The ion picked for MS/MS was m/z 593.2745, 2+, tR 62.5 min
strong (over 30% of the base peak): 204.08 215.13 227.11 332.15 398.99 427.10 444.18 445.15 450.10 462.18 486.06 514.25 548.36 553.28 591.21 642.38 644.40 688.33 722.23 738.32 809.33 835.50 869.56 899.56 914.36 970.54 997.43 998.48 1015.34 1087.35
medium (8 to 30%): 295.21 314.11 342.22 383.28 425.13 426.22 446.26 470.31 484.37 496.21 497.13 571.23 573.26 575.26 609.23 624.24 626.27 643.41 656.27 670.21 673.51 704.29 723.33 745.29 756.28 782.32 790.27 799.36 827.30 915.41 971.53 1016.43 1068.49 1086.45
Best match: LISGDSDFFAN
Confidence: 0.70
Neutral mass: 1184.534 Da
Ion assignments: y2 204.08, b2 227.11, b3 314.11, b6 573.26, b7-18 670.21, b7 688.33, b8 835.50

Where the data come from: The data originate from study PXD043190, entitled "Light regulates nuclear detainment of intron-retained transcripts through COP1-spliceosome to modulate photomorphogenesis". Species: Arabidopsis thaliana. Recorded for this sample: genotype: DCS6 overexpression (YFP tag); treatment: immunoprecipitation bait DCS6 (YFP tag). Proteins were subjected to digestion with trypsin. Instrument: Orbitrap Fusion, HCD. Fragments were measured at unit resolution, so match them within 0.5 m/z.